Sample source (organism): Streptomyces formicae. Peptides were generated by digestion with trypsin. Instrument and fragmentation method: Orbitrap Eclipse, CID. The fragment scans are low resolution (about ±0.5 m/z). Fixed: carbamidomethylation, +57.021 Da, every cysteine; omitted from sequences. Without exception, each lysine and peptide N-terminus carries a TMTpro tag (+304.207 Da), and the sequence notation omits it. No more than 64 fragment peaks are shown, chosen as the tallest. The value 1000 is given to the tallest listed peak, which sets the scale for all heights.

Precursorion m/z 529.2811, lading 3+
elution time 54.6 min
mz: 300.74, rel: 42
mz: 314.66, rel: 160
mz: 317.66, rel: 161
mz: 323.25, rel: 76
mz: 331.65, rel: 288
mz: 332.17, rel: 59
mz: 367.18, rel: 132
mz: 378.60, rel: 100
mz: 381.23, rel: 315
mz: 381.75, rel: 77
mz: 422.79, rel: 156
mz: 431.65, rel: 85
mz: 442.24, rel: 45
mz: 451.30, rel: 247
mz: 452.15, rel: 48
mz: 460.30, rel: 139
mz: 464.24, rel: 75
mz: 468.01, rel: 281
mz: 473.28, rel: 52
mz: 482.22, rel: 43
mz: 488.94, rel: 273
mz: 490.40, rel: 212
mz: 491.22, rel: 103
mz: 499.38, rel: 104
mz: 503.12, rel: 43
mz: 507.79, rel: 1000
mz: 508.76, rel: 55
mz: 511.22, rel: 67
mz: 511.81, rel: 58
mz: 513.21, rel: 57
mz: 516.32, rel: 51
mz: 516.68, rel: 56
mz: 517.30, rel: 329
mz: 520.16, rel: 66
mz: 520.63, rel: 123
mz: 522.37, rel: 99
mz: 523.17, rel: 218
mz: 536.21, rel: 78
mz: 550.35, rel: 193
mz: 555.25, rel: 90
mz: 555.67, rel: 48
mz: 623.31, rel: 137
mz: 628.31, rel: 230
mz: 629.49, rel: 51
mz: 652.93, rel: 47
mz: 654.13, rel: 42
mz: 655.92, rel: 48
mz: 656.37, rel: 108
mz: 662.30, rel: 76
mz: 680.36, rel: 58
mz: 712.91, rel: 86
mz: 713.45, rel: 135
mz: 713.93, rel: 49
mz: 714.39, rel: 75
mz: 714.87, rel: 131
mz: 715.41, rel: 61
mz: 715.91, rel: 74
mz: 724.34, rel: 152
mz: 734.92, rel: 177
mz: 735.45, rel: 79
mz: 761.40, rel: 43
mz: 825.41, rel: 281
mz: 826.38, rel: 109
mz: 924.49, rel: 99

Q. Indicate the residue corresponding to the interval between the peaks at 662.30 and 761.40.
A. For a gap of 99.10, the match is valine (V), with residue mass 99.07.

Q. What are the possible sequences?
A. HGYVTTSDFVR - 99%

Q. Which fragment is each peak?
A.
| m/z | ion |
|---|---|
| 536.21 | y4 |
| 623.31 | y5 |
| 724.34 | y6 |
| 825.41 | y7 |
| 924.49 | y8 |
| 442.24 | b1 |
| 499.38 | b2 |
| 662.30 | b3 |
| 331.65 | b3(2+) |
| 761.40 | b4 |
| 381.23 | b4(2+) |
| 431.65 | b5(2+) |
| 422.79 | b5-H2O(2+) |
| 826.38 | y7+i |

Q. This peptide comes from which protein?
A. Acetate permease ActP (Cation/acetate symporter) (KY5_5354c, A0A291QFJ0), residues 109 to 119.

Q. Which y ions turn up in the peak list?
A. y4, y5, y6, y7 and y8.

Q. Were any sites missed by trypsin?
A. None.